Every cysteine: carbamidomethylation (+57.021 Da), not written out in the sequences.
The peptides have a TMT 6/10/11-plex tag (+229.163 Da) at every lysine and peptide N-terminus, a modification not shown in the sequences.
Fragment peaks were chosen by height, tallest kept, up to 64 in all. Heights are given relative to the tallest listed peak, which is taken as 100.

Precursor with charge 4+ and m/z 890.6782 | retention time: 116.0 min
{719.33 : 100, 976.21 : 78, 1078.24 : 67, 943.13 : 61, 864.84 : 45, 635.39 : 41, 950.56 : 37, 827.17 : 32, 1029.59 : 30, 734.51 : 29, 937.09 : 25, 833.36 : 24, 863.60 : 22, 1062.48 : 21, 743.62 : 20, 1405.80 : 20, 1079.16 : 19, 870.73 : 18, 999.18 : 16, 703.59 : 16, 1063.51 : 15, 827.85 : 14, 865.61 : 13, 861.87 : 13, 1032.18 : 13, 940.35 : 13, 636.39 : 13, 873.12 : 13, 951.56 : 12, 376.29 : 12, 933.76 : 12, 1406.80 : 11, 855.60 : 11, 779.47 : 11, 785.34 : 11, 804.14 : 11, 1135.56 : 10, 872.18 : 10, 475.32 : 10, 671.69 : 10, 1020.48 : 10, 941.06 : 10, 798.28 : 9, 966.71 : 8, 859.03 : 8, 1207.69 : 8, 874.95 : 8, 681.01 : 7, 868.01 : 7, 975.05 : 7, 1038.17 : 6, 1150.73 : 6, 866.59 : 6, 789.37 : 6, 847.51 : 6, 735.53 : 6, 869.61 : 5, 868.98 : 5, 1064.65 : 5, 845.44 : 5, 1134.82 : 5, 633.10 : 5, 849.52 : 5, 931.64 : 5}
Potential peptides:
- GVSPNYPRPCQPCHCDPTGSLSEVCVK | 99%
Modifications: only the fixed ones
Formula: C144[13C]8H241N41[15N]2O47S4
Error: -1.3 ppm
Explained intensity: 63%
Backbone bonds with an ion: 16 of 26
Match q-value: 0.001
Species: Mus musculus
Annotated peaks:
376.29: y1
475.32: y2
635.39: y3
636.39: y3+i
703.59: y11²⁺
719.33: b16³⁺
734.51: y4
735.53: y4+i
743.62: b11²⁺
785.34: b18³⁺
804.14: b19³⁺
833.36: b20³⁺
845.44: y5-H2O
847.51: b6
863.60: y5
872.18: b13²⁺
873.12: y20³⁺
931.64: b14-H2O²⁺
940.35: b14²⁺
943.13: b23³⁺
950.56: y6
951.56: y6+i
976.21: b24³⁺
1020.48: b15²⁺
1038.17: y16²⁺
1062.48: b26³⁺
1078.24: b16²⁺
1150.73: y8
1207.69: y9
1405.80: y11
1406.80: y11+i

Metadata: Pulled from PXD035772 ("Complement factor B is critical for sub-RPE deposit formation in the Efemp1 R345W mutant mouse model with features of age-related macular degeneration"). The sample under study is from Mus musculus. Digestion of the proteins employed trypsin. Peptides were fragmented with CID and the spectra were recorded on Orbitrap Fusion Lumos. Fragment masses are of low resolution, good to about 0.5 m/z.